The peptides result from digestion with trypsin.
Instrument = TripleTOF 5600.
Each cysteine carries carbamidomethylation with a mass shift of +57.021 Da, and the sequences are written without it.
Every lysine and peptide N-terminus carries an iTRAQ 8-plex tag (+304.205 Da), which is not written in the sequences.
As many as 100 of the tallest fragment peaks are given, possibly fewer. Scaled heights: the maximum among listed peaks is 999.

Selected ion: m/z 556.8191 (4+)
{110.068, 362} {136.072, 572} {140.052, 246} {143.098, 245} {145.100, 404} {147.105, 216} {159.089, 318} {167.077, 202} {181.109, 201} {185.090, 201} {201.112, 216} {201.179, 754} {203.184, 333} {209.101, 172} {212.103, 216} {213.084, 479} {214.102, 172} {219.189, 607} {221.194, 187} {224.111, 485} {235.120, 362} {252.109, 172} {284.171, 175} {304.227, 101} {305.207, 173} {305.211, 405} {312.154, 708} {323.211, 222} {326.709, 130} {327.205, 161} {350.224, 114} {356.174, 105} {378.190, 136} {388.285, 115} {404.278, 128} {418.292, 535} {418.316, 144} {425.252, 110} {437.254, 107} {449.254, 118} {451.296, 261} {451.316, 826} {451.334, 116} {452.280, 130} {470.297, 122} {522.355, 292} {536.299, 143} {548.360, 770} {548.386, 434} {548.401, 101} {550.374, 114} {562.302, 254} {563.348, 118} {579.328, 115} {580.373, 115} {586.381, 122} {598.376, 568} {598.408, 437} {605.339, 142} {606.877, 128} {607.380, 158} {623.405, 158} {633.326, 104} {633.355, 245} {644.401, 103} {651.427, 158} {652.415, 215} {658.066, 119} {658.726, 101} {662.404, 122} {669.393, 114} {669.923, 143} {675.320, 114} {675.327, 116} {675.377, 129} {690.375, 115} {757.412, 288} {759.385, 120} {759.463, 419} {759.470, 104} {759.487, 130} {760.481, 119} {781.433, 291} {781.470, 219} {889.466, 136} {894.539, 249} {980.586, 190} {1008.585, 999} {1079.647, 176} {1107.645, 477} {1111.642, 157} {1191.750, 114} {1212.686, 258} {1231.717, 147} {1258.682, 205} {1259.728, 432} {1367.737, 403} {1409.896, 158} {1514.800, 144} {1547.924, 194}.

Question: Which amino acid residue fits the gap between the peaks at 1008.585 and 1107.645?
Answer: The spacing of 99.060 matches valine (V), whose residue mass is 99.068.

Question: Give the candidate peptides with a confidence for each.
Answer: LPHELNVYQDIFK
How sure: 0.99
Lower-ranked matches: none in contention

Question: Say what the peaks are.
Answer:
  305.211 cleaved tag
  326.709 b3++
  418.292 b1+
  451.316 y1+
  598.376 y2+
  652.415 b3+
  757.412 b10++
  894.539 b5+
  980.586 a6+
  1008.585 b6+
  1079.647 a7+
  1107.645 b7+